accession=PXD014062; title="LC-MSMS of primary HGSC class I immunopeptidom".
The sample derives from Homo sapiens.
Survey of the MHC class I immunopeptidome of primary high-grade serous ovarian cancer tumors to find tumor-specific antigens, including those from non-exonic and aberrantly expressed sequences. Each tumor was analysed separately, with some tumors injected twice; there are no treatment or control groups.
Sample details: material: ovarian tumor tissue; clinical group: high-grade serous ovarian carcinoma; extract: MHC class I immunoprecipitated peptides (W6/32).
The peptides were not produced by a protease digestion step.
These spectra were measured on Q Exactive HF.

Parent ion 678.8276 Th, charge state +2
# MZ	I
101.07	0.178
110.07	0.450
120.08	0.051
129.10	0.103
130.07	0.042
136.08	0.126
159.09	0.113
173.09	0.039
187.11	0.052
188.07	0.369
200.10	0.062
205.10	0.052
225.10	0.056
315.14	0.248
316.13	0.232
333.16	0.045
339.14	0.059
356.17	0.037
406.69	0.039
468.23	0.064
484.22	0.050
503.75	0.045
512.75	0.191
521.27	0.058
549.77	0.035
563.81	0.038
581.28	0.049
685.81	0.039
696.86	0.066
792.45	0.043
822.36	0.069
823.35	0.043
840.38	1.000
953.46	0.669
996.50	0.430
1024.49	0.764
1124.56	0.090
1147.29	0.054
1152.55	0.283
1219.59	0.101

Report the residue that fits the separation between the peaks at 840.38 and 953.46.
A difference of 113.08 is observed; it matches leucine or isoleucine (L/I), residue mass 113.08.

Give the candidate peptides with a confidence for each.
* HSMRQAELAQW [confident, 99%]

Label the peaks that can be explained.
ion	m/z
y1	205.10
y2	333.16
y10	1219.59
b2	225.10
b6++	356.17
b7	840.38
b8	953.46
b9	1024.49
b9++	512.75
b10	1152.55
y2-H2O	315.14
y2-NH3	316.13
b7-H2O	822.36
b7-NH3	823.35
b8-H2O++	468.23
b9-H2O++	503.75
a9	996.50
a10	1124.56
int(QA)	200.10
imm Q	101.07
imm H	110.07
imm W	159.09

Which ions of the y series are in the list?
y1, y2 and y10.

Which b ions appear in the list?
b2, b6, b7, b8, b9 and b10.

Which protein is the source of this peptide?
Cytochrome c oxidase assembly factor 3 homolog, mitochondrial (COA3, Q9Y2R0), residues 36 to 46.

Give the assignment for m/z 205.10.
Peak at m/z 205.10, assigned y1: the last residue (W), charge 1+.